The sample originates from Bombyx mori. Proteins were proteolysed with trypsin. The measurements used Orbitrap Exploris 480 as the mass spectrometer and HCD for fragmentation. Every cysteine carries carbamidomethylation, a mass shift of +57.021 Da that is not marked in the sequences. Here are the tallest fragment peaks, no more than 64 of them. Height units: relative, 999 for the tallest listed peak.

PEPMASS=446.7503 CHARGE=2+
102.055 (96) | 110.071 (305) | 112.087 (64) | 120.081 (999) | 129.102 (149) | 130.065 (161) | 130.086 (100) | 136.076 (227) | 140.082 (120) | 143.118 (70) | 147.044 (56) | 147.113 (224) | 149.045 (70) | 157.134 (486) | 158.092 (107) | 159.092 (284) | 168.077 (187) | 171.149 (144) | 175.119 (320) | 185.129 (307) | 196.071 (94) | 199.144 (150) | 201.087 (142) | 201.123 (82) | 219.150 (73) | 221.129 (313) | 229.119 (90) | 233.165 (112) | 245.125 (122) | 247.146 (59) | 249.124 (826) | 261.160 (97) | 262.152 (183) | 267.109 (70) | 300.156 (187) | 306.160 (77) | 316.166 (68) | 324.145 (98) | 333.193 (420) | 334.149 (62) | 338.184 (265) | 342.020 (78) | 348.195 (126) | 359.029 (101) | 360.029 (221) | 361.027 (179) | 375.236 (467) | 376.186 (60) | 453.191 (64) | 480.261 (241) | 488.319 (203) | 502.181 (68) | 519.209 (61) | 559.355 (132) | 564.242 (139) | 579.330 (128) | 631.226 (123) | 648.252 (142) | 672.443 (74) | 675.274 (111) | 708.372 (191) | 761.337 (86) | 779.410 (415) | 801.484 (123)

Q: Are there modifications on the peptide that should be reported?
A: No, there is none to report.

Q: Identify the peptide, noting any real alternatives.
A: IAEVFWK - 99%

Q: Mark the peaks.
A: 102.055 E immonium, 120.081 F immonium, 129.102 y1-H2O, 130.086 y1-NH3, 147.113 y1, 157.134 a2, 159.092 W immonium, 185.129 b2, 300.156 internal-AEV, 316.166 y2-NH3, 333.193 y2, 376.186 internal-EVF, 480.261 y3, 579.330 y4, 708.372 y5, 779.410 y6

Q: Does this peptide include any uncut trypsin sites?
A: None present.

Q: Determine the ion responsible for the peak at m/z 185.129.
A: m/z 185.129 is labelled b2, which refers to the first 2 residues (IA), charge 1+.